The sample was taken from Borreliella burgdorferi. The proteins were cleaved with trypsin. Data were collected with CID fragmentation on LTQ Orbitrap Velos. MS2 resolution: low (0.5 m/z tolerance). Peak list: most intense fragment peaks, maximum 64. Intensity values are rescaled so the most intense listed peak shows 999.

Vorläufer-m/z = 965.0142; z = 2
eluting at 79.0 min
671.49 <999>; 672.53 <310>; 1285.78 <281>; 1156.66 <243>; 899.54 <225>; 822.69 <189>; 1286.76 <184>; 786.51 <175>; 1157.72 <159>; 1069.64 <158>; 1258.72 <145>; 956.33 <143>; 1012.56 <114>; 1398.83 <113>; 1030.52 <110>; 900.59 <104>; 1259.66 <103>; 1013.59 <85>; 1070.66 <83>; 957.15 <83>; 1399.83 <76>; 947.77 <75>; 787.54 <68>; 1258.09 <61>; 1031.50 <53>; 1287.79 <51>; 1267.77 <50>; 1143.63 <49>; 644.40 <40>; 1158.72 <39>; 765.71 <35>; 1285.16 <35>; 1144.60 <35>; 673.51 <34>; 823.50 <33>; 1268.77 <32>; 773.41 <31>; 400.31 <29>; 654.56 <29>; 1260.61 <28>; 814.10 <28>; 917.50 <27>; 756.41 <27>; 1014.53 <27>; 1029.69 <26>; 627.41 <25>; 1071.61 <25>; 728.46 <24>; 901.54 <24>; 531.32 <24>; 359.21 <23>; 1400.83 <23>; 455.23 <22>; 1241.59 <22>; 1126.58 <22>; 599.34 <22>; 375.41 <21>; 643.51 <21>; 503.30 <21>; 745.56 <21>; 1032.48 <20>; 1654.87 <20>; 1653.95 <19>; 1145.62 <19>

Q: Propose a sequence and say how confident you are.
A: WVNMIESGIIDPAKVTR
Reliability: 99%
Close rivals: nothing close

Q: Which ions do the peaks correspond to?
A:
* 375.41 = y3
* 671.49 = y6
* 786.51 = y7
* 899.54 = y8
* 1069.64 = y10
* 1156.66 = y11
* 1285.78 = y12
* 643.51 = y12++
* 1398.83 = y13
* 822.69 = y15++
* 400.31 = b3
* 531.32 = b4
* 644.40 = b5
* 773.41 = b6
* 917.50 = b8
* 1030.52 = b9
* 1143.63 = b10
* 1258.72 = b11
* 1653.95 = b15
* 1267.77 = y12-H2O
* 627.41 = b5-NH3
* 756.41 = b6-NH3
* 1126.58 = b10-NH3
* 1241.59 = b11-NH3
* 1012.56 = y9 or b9-H2O
* 956.33 = prec-H2O++
* 672.53 = y6 isotope
* 787.54 = y7 isotope
* 900.59 = y8 isotope
* 1031.50 = b9 isotope
* 1070.66 = y10 isotope
* 1144.60 = b10 isotope
* 1157.72 = y11 isotope
* 1259.66 = b11 isotope
* 1286.76 = y12 isotope
* 1399.83 = y13 isotope
* 1654.87 = b15 isotope

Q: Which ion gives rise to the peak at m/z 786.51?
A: The peak at m/z 786.51 comes from y7, that is, the last 7 residues (DPAKVTR), charge 1+.

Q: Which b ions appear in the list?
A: b3, b4, b5, b6, b8, b9, b10, b11 and b15.

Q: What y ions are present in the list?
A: y3, y6, y7, y8, y10, y11, y12, y13 and y15.